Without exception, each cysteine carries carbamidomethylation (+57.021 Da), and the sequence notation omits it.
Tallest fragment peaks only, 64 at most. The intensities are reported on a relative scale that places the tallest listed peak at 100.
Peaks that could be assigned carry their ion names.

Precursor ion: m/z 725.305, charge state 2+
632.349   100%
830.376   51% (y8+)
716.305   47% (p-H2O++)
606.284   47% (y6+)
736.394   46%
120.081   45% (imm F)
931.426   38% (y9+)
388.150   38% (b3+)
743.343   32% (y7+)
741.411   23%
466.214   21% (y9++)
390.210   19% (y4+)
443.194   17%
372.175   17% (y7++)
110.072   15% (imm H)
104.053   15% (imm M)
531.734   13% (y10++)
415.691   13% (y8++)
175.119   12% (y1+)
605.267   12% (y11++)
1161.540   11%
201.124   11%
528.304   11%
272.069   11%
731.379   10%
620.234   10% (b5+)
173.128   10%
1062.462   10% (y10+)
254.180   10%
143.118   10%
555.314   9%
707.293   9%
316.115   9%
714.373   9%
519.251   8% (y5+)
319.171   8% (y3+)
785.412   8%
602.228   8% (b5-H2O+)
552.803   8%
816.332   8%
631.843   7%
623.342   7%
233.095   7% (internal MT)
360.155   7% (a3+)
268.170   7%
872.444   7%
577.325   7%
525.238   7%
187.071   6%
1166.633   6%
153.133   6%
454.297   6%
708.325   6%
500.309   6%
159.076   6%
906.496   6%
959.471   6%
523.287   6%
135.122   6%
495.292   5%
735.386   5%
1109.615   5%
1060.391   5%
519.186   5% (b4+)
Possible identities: {"[-17.0265]-QEFMTSHSEAGSR": "high, 99%"}
Backbone bonds with an ion: 10 of 12
Order taken from the database: Q1-E2, G11-S12

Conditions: The origin of the sample is Homo sapiens. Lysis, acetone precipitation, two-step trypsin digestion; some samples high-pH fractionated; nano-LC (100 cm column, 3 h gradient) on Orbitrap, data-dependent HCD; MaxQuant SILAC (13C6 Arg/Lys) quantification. Conditions of this sample: strain: HCA2-hTert; material: primary fibroblasts; genotype: ATG7 knockout; treatment: heavy SILAC labeling (13C6 Arg, 13C6 Lys); time: 2 days of labeling; medium: SILAC MEM with 15% dialyzed FBS; setting: confluent quiescent culture. Note that fragmentation was by HCD.